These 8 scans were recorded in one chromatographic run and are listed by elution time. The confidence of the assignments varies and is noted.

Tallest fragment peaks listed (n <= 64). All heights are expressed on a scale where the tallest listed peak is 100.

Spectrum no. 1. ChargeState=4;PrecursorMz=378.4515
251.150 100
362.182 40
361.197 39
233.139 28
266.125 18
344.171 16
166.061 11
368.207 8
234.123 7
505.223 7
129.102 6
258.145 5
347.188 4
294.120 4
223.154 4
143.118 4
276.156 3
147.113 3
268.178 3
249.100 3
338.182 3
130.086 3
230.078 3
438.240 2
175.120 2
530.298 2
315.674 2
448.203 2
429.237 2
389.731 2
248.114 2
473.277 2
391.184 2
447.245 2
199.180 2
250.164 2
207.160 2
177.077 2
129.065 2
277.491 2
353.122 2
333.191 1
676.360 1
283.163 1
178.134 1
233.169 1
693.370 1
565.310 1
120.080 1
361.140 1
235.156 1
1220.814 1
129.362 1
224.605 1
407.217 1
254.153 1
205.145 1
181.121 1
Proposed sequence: (cam)-EKIHQISLGGDEK
Certainty: unlikely, 35%
Other candidates: EK(cam)IHQISLGGDEK (unlikely, 30%); E(cam)KIHQISLGGDEK (unlikely, 5%)
Too few site-determining ions to place the modification firmly.
Peak labels (best match): 129.10: y1-H2O; 130.09: y1-NH3; 147.11: y1; 224.61: y4^2+; 258.15: y2-H2O; 276.16: y2; 283.16: b4^2+; 338.18: b5-H2O^2+; 344.17: y7-H2O^2+; 347.19: b5^2+; 391.18: y3; 438.24: b7-H2O^2+; 447.25: b7^2+; 448.20: y4; 505.22: y5; 565.31: b4; 693.37: b5

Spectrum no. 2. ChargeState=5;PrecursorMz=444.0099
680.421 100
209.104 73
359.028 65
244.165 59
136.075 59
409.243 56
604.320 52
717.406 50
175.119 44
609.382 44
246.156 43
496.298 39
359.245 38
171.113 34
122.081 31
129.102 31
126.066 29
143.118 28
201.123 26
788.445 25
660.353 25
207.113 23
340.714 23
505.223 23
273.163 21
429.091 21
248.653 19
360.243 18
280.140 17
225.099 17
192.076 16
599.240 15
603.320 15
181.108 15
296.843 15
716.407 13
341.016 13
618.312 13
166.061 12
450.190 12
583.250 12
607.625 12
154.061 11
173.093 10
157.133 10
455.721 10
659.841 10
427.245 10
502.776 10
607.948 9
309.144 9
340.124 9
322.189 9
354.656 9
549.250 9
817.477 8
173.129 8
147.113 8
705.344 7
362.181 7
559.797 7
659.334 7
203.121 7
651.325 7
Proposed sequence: HSGVSDH(ox)YAENDAHALHLAR
Certainty: possible, 50%
Other candidates: H(ox)SGVSDHYAENDAHALHLAR (unlikely, 15%)
Too few site-determining ions to place the modification firmly.
Peak labels (best match): 136.08: immonium Y; 175.12: y1; 225.10: b2; 246.16: y2; 248.65: y4^2+; 273.16: y7^3+; 280.14: int. AHA; 296.84: y8^3+; 322.19: int. HAL; 340.71: y6^2+; 359.25: y3; 409.24: y7^2+; 450.19: b8^2+; 496.30: y4; 583.25: b6; 609.38: y5; 659.33: y12^2+; 659.84: y12^2+ iso1; 680.42: y6; 817.48: y7

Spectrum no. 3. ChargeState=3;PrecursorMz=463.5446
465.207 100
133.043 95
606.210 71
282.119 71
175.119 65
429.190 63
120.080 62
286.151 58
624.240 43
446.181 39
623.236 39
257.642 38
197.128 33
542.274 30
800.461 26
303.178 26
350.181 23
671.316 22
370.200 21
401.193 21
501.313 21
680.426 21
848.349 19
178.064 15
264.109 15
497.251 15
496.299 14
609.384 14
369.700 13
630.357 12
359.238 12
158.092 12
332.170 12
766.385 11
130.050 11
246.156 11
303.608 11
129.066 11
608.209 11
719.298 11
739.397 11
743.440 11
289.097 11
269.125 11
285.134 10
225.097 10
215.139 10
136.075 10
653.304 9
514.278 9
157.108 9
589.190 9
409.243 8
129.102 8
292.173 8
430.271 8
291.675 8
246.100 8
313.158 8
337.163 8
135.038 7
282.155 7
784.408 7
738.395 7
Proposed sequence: GSHFIE(-h2o)LC(cam)C(cam)QR
Certainty: likely, 80%
Other candidates: none close
Peak labels: 120.08: immonium F; 133.04: immonium C(cam); 157.11: y1-H2O; 158.09: y1-NH3; 175.12: y1; 225.10: int. SH; 264.11: b3-H2O; 282.12: b3; 285.13: int. HF; 286.15: y2-NH3; 289.10: int. C(cam)Q; 303.18: y2; 303.61: y4-NH3^2+; 401.19: a4; 429.19: b4; 446.18: y3-NH3; 514.28: a5; 542.27: b5; 606.21: y4-NH3; 623.24: y4; 653.30: b6; 719.30: y5-NH3; 738.40: a7; 766.39: b7

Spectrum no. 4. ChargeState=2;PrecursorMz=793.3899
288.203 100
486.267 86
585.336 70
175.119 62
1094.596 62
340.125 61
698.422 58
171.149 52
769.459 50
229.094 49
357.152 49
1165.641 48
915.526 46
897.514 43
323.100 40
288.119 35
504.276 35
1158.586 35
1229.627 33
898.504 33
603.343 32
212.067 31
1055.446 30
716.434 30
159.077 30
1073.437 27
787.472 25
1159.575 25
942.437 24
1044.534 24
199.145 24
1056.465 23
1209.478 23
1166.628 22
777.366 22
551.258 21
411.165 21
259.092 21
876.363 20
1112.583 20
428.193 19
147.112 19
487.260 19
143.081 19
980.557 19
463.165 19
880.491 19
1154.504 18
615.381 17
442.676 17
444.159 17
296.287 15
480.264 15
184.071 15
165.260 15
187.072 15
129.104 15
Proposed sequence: unassigned

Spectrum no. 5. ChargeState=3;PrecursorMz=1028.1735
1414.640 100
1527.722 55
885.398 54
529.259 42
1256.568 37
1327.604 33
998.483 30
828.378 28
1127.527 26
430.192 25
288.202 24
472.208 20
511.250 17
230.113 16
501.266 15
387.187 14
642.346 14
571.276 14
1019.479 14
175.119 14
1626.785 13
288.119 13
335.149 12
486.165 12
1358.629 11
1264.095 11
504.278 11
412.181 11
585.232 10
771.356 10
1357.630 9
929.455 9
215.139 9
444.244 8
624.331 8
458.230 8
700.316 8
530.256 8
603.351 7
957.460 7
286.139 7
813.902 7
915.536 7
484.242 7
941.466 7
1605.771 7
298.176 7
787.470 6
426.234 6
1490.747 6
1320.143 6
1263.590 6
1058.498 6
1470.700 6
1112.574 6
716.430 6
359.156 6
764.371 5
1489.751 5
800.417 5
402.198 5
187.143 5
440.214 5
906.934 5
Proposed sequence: LTTQIN(deam)TSSQEFKNNQANM(ox)QALVTDLR
Certainty: possible, 50%
Other candidates: LTTQINTSSQEFKN(deam)NQANM(ox)QALVTDLR (unlikely, 10%); LTTQINTSSQEFKNN(deam)QANM(ox)QALVTDLR (unlikely, 10%); LTTQINTSSQEFKNNQAN(deam)M(ox)QALVTDLR (unlikely, 5%)
Too few site-determining ions to place the modification firmly.
Peak labels (best match): 175.12: y1; 187.14: a2; 215.14: b2; 288.20: y2; 298.18: b3-H2O; 426.23: b4-H2O; 444.24: b4; 504.28: y4; 603.35: y5; 624.33: y11^2+; 716.43: y6; 787.47: y7; 915.54: y8; 929.46: b9-H2O; 1058.50: b10-NH3; 1263.59: y22^2+; 1264.10: y22^2+ iso1; 1320.14: y23^2+; 1489.75: y13; 1490.75: y13 iso1

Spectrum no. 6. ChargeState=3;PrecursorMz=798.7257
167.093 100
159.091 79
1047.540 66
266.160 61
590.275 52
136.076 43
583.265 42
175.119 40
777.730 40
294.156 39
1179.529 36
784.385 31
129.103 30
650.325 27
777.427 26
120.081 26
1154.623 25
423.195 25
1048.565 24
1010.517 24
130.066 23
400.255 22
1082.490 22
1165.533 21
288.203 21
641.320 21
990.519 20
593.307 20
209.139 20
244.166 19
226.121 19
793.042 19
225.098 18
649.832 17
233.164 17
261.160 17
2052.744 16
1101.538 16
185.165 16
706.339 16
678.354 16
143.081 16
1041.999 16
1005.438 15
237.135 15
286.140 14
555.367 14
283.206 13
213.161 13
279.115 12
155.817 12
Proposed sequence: H(cam)VEVQIM(ox)ADNHGNVVNLFER
Certainty: possible, 50%
Other candidates: (cam)-HVEVQIM(ox)ADNHGNVVNLFER (unlikely, 15%); HVE(cam)VQIM(ox)ADNHGNVVNLFER (unlikely, 5%)
Too few site-determining ions to place the modification firmly.
Peak labels (best match): 120.08: immonium F; 167.09: a1; 175.12: y1; 226.12: y3^2+; 233.16: int. LF-CO; 261.16: int. LF; 266.16: a2; 294.16: b2; 423.20: b3; 641.32: y11-NH3^2+; 649.83: y11^2+; 650.33: b5; 678.35: y5; 777.43: y6; 793.04: parent-NH3^3+; 990.52: y8; 1042.00: y18-H2O^2+; 1047.54: y9; 1101.54: b19-H2O^2+

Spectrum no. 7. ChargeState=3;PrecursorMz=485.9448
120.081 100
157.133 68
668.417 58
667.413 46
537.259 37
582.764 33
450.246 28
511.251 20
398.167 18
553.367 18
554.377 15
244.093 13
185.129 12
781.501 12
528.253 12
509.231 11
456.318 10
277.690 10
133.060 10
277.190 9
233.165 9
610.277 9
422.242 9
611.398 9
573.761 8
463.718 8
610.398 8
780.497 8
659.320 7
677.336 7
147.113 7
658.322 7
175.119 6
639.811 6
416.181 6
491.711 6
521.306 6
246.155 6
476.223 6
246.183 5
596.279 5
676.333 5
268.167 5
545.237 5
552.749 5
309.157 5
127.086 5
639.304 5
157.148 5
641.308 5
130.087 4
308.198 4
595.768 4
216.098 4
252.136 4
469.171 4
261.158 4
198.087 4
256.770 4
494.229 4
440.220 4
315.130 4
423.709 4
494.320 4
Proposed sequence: N(deam)QATIFLGGPPLVK
Certainty: probable, 90%
Other candidates: NQ(deam)ATIFLGGPPLVK (unlikely, 5%)
Too few site-determining ions to place the modification firmly.
Peak labels (best match): 120.08: immonium F; 130.09: y1-NH3; 147.11: y1; 216.10: a2; 244.09: b2; 246.18: y2; 252.14: int. GPP; 277.19: y5^2+; 308.20: int. PPL; 309.16: int. GGPP; 315.13: b3; 398.17: b4-H2O; 416.18: b4; 456.32: y4; 511.25: b5-H2O; 553.37: y5; 610.40: y6; 658.32: b6-H2O; 667.41: y7; 676.33: b6; 780.50: y8

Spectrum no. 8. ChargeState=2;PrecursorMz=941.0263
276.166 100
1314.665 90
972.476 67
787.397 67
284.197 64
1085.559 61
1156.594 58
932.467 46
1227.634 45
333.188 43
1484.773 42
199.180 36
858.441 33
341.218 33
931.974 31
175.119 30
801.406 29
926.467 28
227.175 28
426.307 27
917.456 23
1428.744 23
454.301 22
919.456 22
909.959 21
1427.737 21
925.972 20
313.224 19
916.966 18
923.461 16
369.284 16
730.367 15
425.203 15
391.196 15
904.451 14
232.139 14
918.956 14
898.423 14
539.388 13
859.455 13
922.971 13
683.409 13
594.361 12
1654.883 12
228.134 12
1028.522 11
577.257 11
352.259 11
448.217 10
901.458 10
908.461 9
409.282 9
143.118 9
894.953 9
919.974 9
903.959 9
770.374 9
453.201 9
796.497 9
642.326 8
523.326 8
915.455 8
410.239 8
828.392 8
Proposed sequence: ILGLGLSAALNAPIE(cam)DTR
Certainty: unlikely, 35%
Other candidates: ILGLGLSAALNAPIED(cam)TR (unlikely, 35%)
Too few site-determining ions to place the modification firmly.
Peak labels (best match): 175.12: y1; 199.18: a2; 227.18: b2; 228.13: int. LN; 276.17: y2; 284.20: b3; 341.22: int. LGLG; 391.20: y3; 426.31: a5; 454.30: b5; 577.26: y4; 770.37: y6-NH3; 787.40: y6; 796.50: b9; 858.44: y7; 972.48: y8; 1085.56: y9; 1156.59: y10; 1227.63: y11; 1314.67: y12; 1427.74: y13; 1428.74: y13 iso1; 1484.77: y14; 1654.88: y16

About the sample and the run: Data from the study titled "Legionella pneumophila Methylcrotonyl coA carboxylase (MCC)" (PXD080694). The study's record names Legionella pneumophila subsp. pneumophila and Legionella pneumophila subsp. pneumophila str. Philadelphia 1. Endogenous methylcrotonyl-CoA carboxylase from Legionella pneumophila was purified by affinity chromatography and resolved by SDS-PAGE. Excised gel bands were analysed by mass spectrometry to confirm the protein components identified in the cryo-EM structure. Recorded for this sample: strain: Philadelphia 1 (ATCC 33152); extract: StrepXT affinity purification, SDS-PAGE gel band. Digestion: trypsin. Mass spectrometer used: Orbitrap Exploris 240.